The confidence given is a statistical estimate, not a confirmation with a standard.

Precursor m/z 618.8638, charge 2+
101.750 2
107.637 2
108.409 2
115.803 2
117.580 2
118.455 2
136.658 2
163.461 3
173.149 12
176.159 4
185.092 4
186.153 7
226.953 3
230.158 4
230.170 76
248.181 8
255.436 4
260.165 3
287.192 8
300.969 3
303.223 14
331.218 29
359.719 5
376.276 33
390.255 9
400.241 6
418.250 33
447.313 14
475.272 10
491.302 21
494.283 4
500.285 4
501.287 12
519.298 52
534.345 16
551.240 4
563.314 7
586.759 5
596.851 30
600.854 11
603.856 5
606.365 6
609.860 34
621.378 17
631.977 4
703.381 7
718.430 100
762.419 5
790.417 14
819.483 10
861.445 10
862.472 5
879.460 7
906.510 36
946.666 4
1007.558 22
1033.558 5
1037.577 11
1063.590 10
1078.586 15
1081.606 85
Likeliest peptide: [+229.1629]-TSTPSSAK[+229.1629]
Certainty: 0.99
Modified residues: a TMT 6/10/11-plex tag on the N-terminus and a TMT 6/10/11-plex tag on K8 | Molecular formula: C47[13C]8H95N11[15N]2O18 | Calculated mass: 1235.7127 Da | Error: +0.3 ppm | Cleavages seen: 7 of 7 | Observed mass: 1235.713 Da | Stretches of unproven order: none
Peaks accounted for:
101.750 2 ?
107.637 2 ?
108.409 2 ?
115.803 2 ?
117.580 2 ?
118.455 2 ?
136.658 2 ?
163.461 3 ?
173.149 12 ?
176.159 4 ?
185.092 4 internal PS
186.153 7 ?
226.953 3 ?
230.158 4 ?
230.170 76 whole tag
248.181 8 ?
255.436 4 ?
260.165 3 ?
287.192 8 ?
300.969 3 ?
303.223 14 a1
331.218 29 b1
359.719 5 y5²⁺
376.276 33 y1
390.255 9 a2
400.241 6 b2-H2O
418.250 33 b2
447.313 14 y2
475.272 10 ?
491.302 21 a3
494.283 4 ?
500.285 4 ?
501.287 12 b3-H2O
519.298 52 b3
534.345 16 y3
551.240 4 ?
563.314 7 ?
586.759 5 ?
596.851 30 ?
600.854 11 ?
603.856 5 ?
606.365 6 ?
609.860 34 precursor-H2O²⁺
621.378 17 y4
631.977 4 ?
703.381 7 b5
718.430 100 y5
762.419 5 a6
790.417 14 b6
819.483 10 y6
861.445 10 b7
862.472 5 ?
879.460 7 ?
906.510 36 y7
946.666 4 ?
1007.558 22 ?
1033.558 5 ?
1037.577 11 ?
1063.590 10 ?
1078.586 15 ?
1081.606 85 ?

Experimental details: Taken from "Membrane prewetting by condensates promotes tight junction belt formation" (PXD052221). Source species: Canis lupus familiaris. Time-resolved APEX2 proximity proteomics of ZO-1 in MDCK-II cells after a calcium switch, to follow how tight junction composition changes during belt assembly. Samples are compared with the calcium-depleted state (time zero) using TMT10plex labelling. Experimental condition: strain: MDCK-II. The proteins underwent trypsin digestion. Spectrometer: Orbitrap Fusion Lumos.